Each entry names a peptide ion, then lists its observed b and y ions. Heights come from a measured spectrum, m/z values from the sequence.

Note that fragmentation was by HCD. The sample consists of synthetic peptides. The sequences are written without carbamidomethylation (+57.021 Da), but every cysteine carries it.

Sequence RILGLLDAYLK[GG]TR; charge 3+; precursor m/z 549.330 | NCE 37
1) [175.119 0.12] y1
2) [270.192 0.02] b2
3) [276.167 0.22] y2
4) [316.198 0.06] y4(2+)
5) [333.737 0.02] b6(2+)
6) [383.277 0.05] b3
7) [391.250 0.03] b7(2+)
8) [397.730 0.03] y5(2+)
9) [440.298 0.28] b4
10) [518.305 0.69] y3
11) [553.382 0.89] b5
12) [631.389 0.94] y4
13) [666.466 0.19] b6
14) [781.493 1.00] b7
15) [794.452 0.54] y5
16) [852.530 0.45] b8
17) [865.489 0.26] y6
18) [980.516 0.35] y7
19) [1015.594 0.16] b9
20) [1093.600 0.03] y8
21) [1128.678 0.02] b10

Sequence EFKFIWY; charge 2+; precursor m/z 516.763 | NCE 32
1) [182.081 1.00] y1
2) [368.160 0.11] y2
3) [405.213 0.09] b3
4) [552.282 0.13] b4
5) [665.366 0.21] b5
6) [756.408 0.07] y5
7) [851.445 0.06] b6

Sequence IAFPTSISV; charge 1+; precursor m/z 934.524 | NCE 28
1) [185.128 0.05] b2
2) [205.118 0.04] y2
3) [332.197 0.06] b3
4) [405.234 0.03] y4
5) [429.250 0.03] b4
6) [506.282 0.02] y5
7) [530.297 0.04] b5
8) [603.335 1.00] y6
9) [617.329 0.18] b6
10) [730.413 0.12] b7
11) [750.403 0.34] y7
12) [817.445 0.04] b8
13) [821.440 0.02] y8

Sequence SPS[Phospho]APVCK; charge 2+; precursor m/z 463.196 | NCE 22
1) [147.113 0.15] y1
2) [185.092 0.45] b2
3) [252.136 0.10] y4(2+)
4) [307.143 0.19] y2
5) [371.154 0.03] y6(2+)
6) [419.680 1.00] y7(2+)
7) [423.128 0.07] b4
8) [503.265 0.44] y4
9) [574.302 0.14] y5
10) [619.249 0.09] b6
11) [741.300 0.32] y6
12) [779.279 0.04] b7

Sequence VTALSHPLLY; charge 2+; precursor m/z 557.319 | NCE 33
1) [182.081 0.49] y1
2) [201.123 0.65] b2
3) [272.160 0.07] b3
4) [295.165 0.30] y2
5) [385.245 0.02] b4
6) [408.249 0.02] y3
7) [472.277 0.01] b5
8) [505.302 0.62] y4
9) [609.336 0.15] b6
10) [642.361 0.13] y5
11) [706.388 0.04] b7
12) [729.393 0.26] y6
13) [819.472 0.25] b8
14) [842.477 0.29] y7
15) [913.514 1.00] y8
16) [932.556 0.17] b9
17) [1014.562 0.50] y9

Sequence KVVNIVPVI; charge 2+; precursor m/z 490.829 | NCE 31
1) [132.102 0.42] y1
2) [231.170 0.09] y2
3) [277.687 0.03] b5(2+)
4) [328.223 0.39] y3
5) [375.747 0.04] b7(2+)
6) [427.292 0.04] y4
7) [441.282 0.08] b4
8) [554.366 0.77] b5
9) [653.434 1.00] b6
10) [750.487 0.11] b7
11) [849.556 0.29] b8